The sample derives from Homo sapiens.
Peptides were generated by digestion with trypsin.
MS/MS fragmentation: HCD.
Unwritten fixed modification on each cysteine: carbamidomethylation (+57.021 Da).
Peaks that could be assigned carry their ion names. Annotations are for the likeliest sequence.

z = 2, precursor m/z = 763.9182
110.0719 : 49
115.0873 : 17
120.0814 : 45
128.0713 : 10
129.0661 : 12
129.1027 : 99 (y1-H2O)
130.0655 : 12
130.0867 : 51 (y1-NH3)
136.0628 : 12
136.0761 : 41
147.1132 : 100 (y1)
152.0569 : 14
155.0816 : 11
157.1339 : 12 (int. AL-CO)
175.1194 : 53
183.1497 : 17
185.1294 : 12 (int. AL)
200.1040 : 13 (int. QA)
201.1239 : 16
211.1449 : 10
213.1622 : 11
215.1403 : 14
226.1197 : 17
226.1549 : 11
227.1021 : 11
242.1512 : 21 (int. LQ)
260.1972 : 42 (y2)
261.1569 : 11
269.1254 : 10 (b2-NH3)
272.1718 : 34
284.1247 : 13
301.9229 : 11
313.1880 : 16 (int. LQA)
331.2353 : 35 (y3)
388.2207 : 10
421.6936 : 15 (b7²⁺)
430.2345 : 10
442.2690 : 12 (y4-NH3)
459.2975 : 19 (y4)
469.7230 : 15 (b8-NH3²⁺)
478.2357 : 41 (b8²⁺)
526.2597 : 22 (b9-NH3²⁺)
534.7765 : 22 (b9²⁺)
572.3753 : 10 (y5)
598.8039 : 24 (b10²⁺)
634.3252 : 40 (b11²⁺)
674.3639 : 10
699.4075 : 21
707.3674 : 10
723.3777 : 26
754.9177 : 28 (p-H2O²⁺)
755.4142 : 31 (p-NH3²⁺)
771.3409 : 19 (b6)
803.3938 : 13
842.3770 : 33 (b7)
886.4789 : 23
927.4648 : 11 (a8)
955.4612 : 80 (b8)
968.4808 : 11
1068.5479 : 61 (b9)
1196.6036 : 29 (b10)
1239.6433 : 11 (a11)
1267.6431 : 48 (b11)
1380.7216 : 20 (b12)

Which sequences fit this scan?
ERNQNEALLQAIK, very high, 99%

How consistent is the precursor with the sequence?
The theoretical value, m/z 763.9179, yields a relative error of +0.4 ppm.